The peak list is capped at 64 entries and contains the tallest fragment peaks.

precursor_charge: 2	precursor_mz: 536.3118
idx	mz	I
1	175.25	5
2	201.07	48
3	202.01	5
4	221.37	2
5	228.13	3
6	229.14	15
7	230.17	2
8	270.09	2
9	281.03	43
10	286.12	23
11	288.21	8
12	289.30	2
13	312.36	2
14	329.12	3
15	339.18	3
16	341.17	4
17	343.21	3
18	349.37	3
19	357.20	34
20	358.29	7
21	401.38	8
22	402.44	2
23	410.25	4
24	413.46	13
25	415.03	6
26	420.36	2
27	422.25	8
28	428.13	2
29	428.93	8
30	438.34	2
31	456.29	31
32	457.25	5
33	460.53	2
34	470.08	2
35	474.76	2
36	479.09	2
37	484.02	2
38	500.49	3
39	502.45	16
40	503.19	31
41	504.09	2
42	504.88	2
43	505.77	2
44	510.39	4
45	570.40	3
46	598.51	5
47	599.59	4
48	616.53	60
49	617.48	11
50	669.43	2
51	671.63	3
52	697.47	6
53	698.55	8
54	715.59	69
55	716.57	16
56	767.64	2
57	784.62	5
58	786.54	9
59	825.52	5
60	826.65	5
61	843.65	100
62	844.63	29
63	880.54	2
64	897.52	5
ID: DIGAVNTIIR
Assignment confidence: firm
Molecular formula: C46H82N14O15 | Error: +0.6 ppm | Intensity explained: 75% | Bond coverage: 8 of 9 | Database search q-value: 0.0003 | Precursor neutral mass: 1070.609 Da
Peaks accounted for: 843.65 y8 | 715.59 y6 | 616.53 y5 | 201.07 a2 | 357.20 b4 | 456.29 b5 | 844.63 y8 isotope | 286.12 b3 | 716.57 y6 isotope | 502.45 y4 | 229.14 b2 | 413.46 y8-H2O^2 | 617.48 y5 isotope | 786.54 y7 | 698.55 y6-NH3 | 401.38 y3 | 288.21 y2 | 697.47 y6-H2O | 598.51 y5-H2O | 825.52 y8-H2O | 457.25 b5 isotope | 175.25 y1 | 784.62 b8 | 897.52 b9 | 570.40 b6 | 339.18 b4-H2O | 438.34 b5-H2O | 880.54 b9-NH3 | 402.44 y3 isotope

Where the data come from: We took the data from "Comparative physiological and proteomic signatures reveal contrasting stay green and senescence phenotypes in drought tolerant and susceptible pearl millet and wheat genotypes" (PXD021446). Species in the dataset: Triticum aestivum and [Pennisetum] glaucum subsp. monodii. The sample: extract: total protein, SDS-PAGE pre-fractionated, in-gel tryptic digest. Peptides were produced with trypsin as the protease. Fragmentation by CID; spectra measured on LTQ Orbitrap Elite. Expect fragment mass errors of up to 0.5 m/z.